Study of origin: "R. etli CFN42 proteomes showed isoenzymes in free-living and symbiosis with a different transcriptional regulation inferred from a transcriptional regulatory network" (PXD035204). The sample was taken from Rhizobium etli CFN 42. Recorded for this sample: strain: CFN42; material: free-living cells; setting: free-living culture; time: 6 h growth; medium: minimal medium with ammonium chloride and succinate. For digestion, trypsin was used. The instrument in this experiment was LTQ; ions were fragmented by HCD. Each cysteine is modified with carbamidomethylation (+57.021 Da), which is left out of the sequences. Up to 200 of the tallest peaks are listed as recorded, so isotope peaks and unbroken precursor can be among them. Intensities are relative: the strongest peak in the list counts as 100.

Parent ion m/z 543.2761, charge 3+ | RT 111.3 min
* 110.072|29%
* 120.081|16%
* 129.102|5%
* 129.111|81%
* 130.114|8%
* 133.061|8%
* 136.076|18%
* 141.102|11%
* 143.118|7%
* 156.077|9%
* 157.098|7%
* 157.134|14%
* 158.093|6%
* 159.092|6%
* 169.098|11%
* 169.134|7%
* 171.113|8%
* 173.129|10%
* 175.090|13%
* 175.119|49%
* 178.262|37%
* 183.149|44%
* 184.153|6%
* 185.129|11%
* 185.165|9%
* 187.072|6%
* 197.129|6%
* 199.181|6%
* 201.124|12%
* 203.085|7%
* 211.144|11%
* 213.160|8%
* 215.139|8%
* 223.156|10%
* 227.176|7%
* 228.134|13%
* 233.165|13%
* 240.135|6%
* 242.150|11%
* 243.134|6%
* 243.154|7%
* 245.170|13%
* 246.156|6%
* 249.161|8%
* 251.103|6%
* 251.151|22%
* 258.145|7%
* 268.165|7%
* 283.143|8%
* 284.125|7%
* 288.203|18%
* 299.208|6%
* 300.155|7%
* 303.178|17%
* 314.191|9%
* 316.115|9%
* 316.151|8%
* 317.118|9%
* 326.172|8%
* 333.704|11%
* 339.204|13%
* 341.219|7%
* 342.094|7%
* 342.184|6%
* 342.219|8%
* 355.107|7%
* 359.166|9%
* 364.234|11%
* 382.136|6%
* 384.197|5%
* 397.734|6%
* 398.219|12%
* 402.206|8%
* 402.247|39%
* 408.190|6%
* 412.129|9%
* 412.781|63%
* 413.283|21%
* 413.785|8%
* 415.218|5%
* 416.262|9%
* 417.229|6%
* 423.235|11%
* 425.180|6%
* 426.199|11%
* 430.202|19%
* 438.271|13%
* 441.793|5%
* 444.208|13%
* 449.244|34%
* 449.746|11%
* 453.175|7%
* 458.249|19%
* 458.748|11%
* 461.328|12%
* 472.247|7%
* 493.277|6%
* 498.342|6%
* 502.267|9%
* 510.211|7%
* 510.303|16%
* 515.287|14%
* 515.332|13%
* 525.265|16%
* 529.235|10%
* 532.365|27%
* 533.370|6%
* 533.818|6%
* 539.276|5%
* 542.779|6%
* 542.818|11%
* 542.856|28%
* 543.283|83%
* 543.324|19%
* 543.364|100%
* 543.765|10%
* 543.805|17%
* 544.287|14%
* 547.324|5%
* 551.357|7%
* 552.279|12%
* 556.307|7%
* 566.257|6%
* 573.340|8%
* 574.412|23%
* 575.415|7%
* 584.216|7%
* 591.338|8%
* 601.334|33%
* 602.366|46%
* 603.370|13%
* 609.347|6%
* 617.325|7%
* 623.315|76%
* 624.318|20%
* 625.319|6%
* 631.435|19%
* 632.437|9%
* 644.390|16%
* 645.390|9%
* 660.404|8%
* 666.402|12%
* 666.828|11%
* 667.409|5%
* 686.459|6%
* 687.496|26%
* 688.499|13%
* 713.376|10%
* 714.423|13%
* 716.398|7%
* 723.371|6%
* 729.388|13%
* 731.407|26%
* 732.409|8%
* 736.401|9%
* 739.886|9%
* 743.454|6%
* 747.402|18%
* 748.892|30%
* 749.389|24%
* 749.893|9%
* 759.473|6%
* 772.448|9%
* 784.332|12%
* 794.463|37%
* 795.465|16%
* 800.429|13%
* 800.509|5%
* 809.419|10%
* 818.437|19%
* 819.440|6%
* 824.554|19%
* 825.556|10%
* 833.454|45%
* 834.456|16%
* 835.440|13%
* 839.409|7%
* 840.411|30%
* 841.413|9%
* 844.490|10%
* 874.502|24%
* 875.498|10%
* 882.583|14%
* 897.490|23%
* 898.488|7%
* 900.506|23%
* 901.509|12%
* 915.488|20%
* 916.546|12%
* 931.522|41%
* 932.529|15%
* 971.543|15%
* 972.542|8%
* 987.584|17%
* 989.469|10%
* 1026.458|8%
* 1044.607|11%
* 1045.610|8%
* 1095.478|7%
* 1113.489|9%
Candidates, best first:
* MAEN[+0.9840]HISLESIVQR: 0.95
Molecular formula: C68H114N20O24S
Error: +1.8 ppm
Share of listed intensity explained: 18%
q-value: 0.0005
Observed mass: 1626.806 Da
Stretches of unproven order: E3-N4
Fragment assignments:
Imm-H: 110.072
y1-NH3: 158.093
a2: 175.090
y1: 175.119
b2: 203.085
y2: 303.178
internal AEN[+0.9840]: 316.115
internal IVQ: 341.219
internal EN[+0.9840]H: 382.136
y3: 402.247
internal AEN[+0.9840]H: 453.175
y4: 515.332
b5: 584.216
y10++: 591.338
y5: 602.366
y5 13C: 603.370
y12++: 713.376
y6: 731.407
y6 13C: 732.409
y13-H2O++: 739.886
y13++: 748.892
y13++ 13C: 749.389
y13++ 13C2: 749.893
b7: 784.332
y7: 844.490
y8: 931.522
y8 13C: 932.529
b9: 1026.458
y9: 1044.607
y9 13C: 1045.610
b10-H2O: 1095.478
b10: 1113.489